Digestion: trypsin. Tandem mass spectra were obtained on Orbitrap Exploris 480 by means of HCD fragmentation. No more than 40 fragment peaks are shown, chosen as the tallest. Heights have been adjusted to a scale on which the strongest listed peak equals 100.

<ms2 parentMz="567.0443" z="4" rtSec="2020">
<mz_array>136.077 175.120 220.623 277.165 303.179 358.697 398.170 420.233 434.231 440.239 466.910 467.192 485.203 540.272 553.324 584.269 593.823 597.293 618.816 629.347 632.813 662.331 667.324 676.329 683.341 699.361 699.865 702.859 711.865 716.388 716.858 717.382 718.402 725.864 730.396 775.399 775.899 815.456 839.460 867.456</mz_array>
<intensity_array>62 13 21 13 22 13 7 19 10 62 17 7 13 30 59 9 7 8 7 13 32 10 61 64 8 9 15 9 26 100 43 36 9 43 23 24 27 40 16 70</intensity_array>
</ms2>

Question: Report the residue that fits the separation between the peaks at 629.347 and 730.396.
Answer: The match is threonine (T): gap 101.049, residue mass 101.048.

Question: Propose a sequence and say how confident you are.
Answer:
1. LMRVETHPN[+0.9840]GGASVVYLHQR (0.95)

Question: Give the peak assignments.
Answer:
175.12,y1
303.18,y2
440.24,y3
220.62,y3++
553.32,y4
277.17,y4++
716.39,y5
358.70,y5++
815.46,y6
593.82,y11++
699.87,y13++
466.91,y13+++
629.35,b5
730.40,b6
867.46,b7
434.23,b7++
540.27,b9++
597.29,b11++
632.81,b12++
676.33,b13++
725.86,b14++
775.40,b15++
699.36,y5-NH3
667.32,b13-H2O++
716.86,b14-H2O++
839.46,a7
398.17,int(PN[+0.9840]GGA)
485.20,int(PN[+0.9840]GGAS)
136.08,imm. Y
775.90,b15++ isotope

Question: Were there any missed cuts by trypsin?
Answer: The sequence shows 1: after R3.

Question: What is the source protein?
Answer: Uncharacterized protein LOC113496134 (LOC113496134, A0A7E5VRY9), residues 364 to 383.

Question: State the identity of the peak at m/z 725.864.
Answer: The peak at m/z 725.864 is b14++: the first 14 residues (LMRVETHPNGGASV), charge 2+.

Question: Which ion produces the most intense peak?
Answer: For m/z 716.388, the assignment is y5: the last 5 residues (YLHQR), charge 1+.